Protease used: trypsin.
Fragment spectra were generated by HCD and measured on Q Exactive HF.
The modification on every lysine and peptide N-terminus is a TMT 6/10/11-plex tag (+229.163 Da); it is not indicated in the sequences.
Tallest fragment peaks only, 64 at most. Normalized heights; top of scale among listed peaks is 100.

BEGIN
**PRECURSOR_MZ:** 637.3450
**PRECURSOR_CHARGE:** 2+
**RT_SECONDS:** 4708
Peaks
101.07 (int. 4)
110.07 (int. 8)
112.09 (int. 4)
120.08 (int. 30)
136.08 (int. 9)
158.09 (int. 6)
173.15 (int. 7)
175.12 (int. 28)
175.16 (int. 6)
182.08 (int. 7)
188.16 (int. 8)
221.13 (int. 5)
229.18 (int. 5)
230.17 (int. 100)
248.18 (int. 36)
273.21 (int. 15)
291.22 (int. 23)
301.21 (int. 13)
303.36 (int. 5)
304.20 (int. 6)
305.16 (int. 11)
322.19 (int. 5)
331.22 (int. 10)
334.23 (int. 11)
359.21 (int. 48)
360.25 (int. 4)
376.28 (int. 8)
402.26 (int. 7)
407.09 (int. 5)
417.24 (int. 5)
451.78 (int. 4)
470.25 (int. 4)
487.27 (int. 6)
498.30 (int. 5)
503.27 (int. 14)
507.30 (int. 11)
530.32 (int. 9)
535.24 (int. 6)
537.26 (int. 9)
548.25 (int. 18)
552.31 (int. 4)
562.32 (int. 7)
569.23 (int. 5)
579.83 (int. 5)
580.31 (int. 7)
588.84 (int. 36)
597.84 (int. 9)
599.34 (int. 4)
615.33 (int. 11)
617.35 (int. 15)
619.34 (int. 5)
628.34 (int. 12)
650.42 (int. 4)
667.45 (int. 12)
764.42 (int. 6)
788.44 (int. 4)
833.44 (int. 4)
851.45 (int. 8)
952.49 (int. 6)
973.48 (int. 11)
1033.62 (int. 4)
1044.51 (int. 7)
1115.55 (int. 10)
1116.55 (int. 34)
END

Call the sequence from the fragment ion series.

The precursor, m/z 637.3450 with charge state 2+, has neutral mass 1272.675 Da.

Here is the y series, read from the C-terminus and starting from water plus a proton (19.018):
y1 175.12: +156.10 = R
y2 322.19: +147.07 = F
y? 973.48: +651.29 = a stretch of undetermined residues
From the last y ion to the intact peptide (MH+): 300.20 = A with the terminal +229.16

From the N-terminus, the b series, with one proton (1.007) as its origin:
b1 301.21: +300.20 = A with the terminal +229.16
b2 402.26: +101.05 = T
b3 530.32: +128.06 = Q
b4 617.35: +87.03 = S
b5 764.42: +147.07 = F
b6 851.45: +87.03 = S
b7 952.49: +101.04 = T
The gap from the last b ion to the whole peptide (MH+, less water) is 303.18, which corresponds to a gap, perhaps F + R

The spectrum matches ATQSFSTFR, whose calculated mass is 1272.667 Da.

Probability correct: 99%
Assignments:
intact tag 230.17
imm F 120.08
y1 175.12
a1 273.21
b4 617.35
b1 301.21
parent-H2O++ 628.34
y8 973.48
y2-NH3 305.16
b3 530.32
b6 851.45
b2 402.26
b5 764.42
b7 952.49
y1-NH3 158.09
y2 322.19
imm R-NH3 112.09
b4-H2O 599.34
b6-H2O 833.44
imm Q 101.07